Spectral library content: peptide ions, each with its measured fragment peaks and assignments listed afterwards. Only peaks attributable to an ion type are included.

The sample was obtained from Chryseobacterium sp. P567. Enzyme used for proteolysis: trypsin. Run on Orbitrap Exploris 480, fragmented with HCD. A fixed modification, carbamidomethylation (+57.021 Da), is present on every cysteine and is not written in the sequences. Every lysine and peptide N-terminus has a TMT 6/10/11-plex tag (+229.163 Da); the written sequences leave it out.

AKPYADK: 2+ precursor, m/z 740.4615
230.170, 999 "whole tag"
301.207, 155 "b(1)"
376.276, 934 "y(1)"
491.304, 81 "y(2)"
552.827, 147 "b(6)^2"
562.338, 52 "y(3)"
590.359, 171 "y(6)^2"
630.470, 173 "a(2)"
658.464, 716 "b(2)"
804.446, 56 "y(5)-18"
822.453, 846 "y(5)"
918.579, 87 "b(4)"
989.613, 89 "b(5)"
1104.644, 565 "b(6)"
1179.704, 131 "y(6)"
Confidence: probable, 90%

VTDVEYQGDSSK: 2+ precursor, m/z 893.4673
230.170, 999 "whole tag"
301.244, 238 "a(1)"
329.239, 458 "b(1)"
376.276, 222 "y(1)"
412.277, 35 "b(2)-18"
430.286, 78 "b(2)"
463.308, 117 "y(2)"
545.313, 962 "b(3)"
550.340, 754 "y(3)"
616.388, 40 "a(4)"
644.383, 219 "b(4)"
665.365, 89 "y(4)"
722.386, 317 "y(5)"
745.428, 68 "a(5)"
773.423, 491 "b(5)"
833.419, 105 "y(6)-17"
850.447, 192 "y(6)"
884.461, 262 "prec-18^2"
908.487, 50 "a(6)"
936.489, 207 "b(6)"
1013.508, 362 "y(7)"
1064.547, 187 "b(7)"
1121.570, 37 "b(8)"
1142.553, 231 "y(8)"
1236.595, 356 "b(9)"
1241.620, 344 "y(9)"
1356.647, 121 "y(10)"
1440.680, 39 "y(11)-17"
1457.693, 371 "y(11)"
Confidence: confident, 99%

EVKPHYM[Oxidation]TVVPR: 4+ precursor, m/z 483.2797
110.071, 282 "Imm-H"
136.076, 725 "Imm-Y"
175.119, 129 "y(1)"
207.124, 92 "PH-28 internal"
230.170, 148 "whole tag"
235.119, 38 "PH internal"
255.145, 188 "y(2)-17"
272.172, 219 "y(2)"
311.106, 32 "YM[Oxidation] internal"
350.555, 201 "b(5)^3"
354.212, 33 "y(3)-17"
359.213, 107 "b(1)"
371.240, 162 "y(3)"
404.910, 79 "b(6)^3"
408.273, 982 "b(3)^2"
430.286, 26 "a(2)"
453.921, 66 "b(7)^3"
455.319, 42 "KP internal"
456.800, 250 "b(4)^2"
458.282, 46 "b(2)"
467.280, 69 "prec-64^4"
467.530, 63 "prec-64^4+i"
470.308, 236 "y(4)"
479.028, 29 "prec-17^4"
525.329, 999 "b(5)^2"
553.345, 40 "y(5)-18"
571.357, 414 "y(5)"
606.861, 52 "b(6)^2"
654.393, 379 "y(6)-64"
700.383, 33 "y(6)-18"
718.392, 64 "y(6)"
817.455, 120 "y(7)-64"
Confidence: confident, 99%

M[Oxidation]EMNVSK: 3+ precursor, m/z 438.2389
230.170, 352 "whole tag"
376.276, 670 "y(1)"
377.206, 126 "b(1)"
442.250, 146 "b(2)-64"
463.308, 999 "y(2)"
478.254, 31 "a(2)"
506.248, 462 "b(2)"
562.376, 115 "y(3)"
573.292, 89 "b(3)-64"
609.295, 24 "a(3)"
637.289, 156 "b(3)"
659.395, 25 "y(4)-17"
676.420, 65 "y(4)"
687.332, 217 "b(4)-64"
723.337, 40 "a(4)"
751.331, 233 "b(4)"
Confidence: probable, 95%

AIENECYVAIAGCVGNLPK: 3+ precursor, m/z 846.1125
133.043, 152 "Imm-C(cam)"
136.076, 660 "Imm-Y"
216.098, 85 "EN-28 internal"
230.170, 506 "whole tag"
244.093, 108 "EN internal"
289.096, 50 "AGC internal"
376.276, 383 "y(1)"
414.291, 64 "b(2)"
473.329, 999 "y(2)"
586.412, 88 "y(3)"
657.377, 71 "b(4)"
700.454, 74 "y(4)"
757.476, 270 "y(5)"
786.417, 123 "b(5)"
856.544, 58 "y(6)"
946.449, 279 "b(6)"
1016.574, 63 "y(7)"
1073.599, 102 "y(8)"
1109.513, 277 "b(7)"
1144.630, 87 "y(9)"
1208.576, 115 "b(8)"
1279.620, 218 "b(9)"
Confidence: confident, 99%